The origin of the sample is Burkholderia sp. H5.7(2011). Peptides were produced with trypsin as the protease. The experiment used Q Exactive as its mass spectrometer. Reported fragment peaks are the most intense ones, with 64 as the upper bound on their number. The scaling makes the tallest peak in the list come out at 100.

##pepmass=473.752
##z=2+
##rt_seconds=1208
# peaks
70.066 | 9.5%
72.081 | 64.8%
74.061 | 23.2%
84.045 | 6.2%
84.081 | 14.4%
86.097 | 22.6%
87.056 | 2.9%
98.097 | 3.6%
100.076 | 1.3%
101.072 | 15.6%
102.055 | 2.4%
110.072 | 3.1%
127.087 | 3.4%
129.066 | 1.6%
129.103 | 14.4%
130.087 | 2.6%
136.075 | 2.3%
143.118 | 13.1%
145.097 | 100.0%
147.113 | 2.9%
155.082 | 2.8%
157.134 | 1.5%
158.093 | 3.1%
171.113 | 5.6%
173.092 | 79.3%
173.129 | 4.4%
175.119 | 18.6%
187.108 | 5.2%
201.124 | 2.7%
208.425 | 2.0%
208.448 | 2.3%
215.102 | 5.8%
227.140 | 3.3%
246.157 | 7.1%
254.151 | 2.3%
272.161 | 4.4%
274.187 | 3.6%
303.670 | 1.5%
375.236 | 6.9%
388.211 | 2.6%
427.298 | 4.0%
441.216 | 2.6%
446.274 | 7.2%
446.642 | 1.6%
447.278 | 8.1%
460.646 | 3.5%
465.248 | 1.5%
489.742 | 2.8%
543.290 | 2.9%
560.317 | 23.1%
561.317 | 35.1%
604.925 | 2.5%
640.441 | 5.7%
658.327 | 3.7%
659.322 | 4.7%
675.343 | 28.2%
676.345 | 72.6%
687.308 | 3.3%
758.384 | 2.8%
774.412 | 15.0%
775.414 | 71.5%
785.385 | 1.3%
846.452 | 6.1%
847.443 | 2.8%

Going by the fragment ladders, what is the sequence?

The precursor's neutral mass is 945.489 Da, given m/z 473.752 and charge 2+.

y series (read from the C-terminus; start 19.018, water plus a proton):
y1 175.119: +156.101 = R
y2 274.187: +99.068 = V
y3 375.236: +101.049 = T
y4 446.274: +71.038 = A
y5 560.317: +114.043 = N
y6 675.343: +115.026 = D
y7 774.412: +99.069 = V
Step from the last y ion to MH+: 172.08 = a gap that fits A + T (order open)

Starting from a proton (1.007), the b series reads from the N-terminus:
b2 173.092: +172.085 = a gap that fits A + T (order open)
b3 272.161: +99.069 = V

These singly charged ions give only part of the sequence: <172.085>VDNATVR.

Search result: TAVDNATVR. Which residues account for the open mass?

172.085 Da is TA, whose residues add up to 172.085.
Whole peptide: calculated 945.488 Da, measured 945.489.

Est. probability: 99%
Fragment ions: 175.119 is y1, 274.187 is y2, 375.236 is y3, 446.274 is y4, 560.317 is y5, 675.343 is y6, 774.412 is y7, 173.092 is b2, 272.161 is b3, 158.093 is y1-NH3, 543.290 is y5-NH3, 155.082 is b2-H2O, 254.151 is b3-H2O, 74.061 is a1, 145.097 is a2, 143.118 is internal-AV-CO, 171.113 is internal-AV, 173.129 is internal-TV-CO, 187.108 is internal-VD-CO, 201.124 is internal-TV, 215.102 is internal-VD, 72.081 is imm(V), 87.056 is imm(N)